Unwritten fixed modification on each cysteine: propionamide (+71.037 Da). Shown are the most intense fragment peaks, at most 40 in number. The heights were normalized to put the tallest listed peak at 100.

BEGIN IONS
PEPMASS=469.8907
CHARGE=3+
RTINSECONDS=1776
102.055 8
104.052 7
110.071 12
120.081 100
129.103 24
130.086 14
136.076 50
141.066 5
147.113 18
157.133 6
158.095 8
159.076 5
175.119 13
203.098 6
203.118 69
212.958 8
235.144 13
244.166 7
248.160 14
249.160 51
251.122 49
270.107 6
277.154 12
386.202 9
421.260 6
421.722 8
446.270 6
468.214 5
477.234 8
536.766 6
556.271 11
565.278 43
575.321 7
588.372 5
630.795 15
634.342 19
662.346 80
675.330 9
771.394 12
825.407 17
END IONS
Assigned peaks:
147.113  y(1)
248.160  y(2)
634.342  y(6)
771.394  y(7)
386.202  y(7)(2+)
421.722  y(8)(2+)
536.766  y(10)(2+)
565.278  y(11)(2+)
630.795  y(12)(2+)
129.103  y(1)-18
130.086  y(1)-17
825.407  y(8)-17
477.234  y(9)-18(2+)
556.271  y(11)-18(2+)
251.122  a(2)
141.066  int GT-18
159.076  int GT
102.055  imm. E
104.052  imm. M
110.071  imm. H
120.081  imm. F
Candidates, best first: {"FMGTEAHGESITK": "99%"}
Modifications: none
Chemical formula: C60H94N16O21S
Monoisotopic mass: 1406.6500 Da
Share of listed intensity explained: 52%
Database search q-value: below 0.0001
Organism: Bos taurus

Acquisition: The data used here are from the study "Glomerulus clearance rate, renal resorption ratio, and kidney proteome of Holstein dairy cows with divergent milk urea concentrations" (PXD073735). Source organism: Bos taurus. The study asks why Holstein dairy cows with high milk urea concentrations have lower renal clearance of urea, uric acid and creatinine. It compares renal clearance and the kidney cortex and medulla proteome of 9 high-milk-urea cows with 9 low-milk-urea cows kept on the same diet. Proteins were subjected to digestion with trypsin. The instrument was Q Exactive HF.